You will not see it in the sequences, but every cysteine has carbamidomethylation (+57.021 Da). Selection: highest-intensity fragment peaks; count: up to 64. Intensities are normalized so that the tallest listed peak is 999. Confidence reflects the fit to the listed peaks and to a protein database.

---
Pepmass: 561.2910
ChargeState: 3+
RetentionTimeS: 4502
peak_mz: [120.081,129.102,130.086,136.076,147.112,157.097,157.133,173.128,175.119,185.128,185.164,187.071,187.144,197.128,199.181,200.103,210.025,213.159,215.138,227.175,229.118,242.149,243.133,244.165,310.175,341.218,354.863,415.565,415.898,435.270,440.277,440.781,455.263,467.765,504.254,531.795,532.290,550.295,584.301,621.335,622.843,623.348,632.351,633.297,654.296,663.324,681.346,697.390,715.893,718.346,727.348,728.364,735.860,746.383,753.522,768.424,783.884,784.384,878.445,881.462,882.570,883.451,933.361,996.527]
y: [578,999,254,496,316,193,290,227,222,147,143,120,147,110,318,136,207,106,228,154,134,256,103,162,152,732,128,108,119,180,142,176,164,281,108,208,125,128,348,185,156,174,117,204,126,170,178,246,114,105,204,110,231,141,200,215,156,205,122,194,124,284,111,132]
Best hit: GVLTDAELDALENPPK
How sure: secure, 99%
Chemical formula: C73H120N18O27
Calculated monoisotopic mass: 1680.8570 Da
Intensity explained: 30%
Backbone bonds with an ion: 10 of 15
Stretches of unproven order: G1-V2, L3-E7
Labelled peaks: 129.102 [a2] | 130.086 [y1-NH3] | 147.112 [y1] | 157.097 [b2] | 244.165 [y2] | 341.218 [y3] | 455.263 [y4] | 584.301 [y5] | 697.390 [y6] | 768.424 [y7] | 883.451 [y8] | 996.527 [y9]

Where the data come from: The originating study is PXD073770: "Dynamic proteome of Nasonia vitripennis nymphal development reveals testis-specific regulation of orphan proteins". Source species: Nasonia vitripennis. The enzyme used for digestion was trypsin. Spectra were acquired on Q Exactive HF.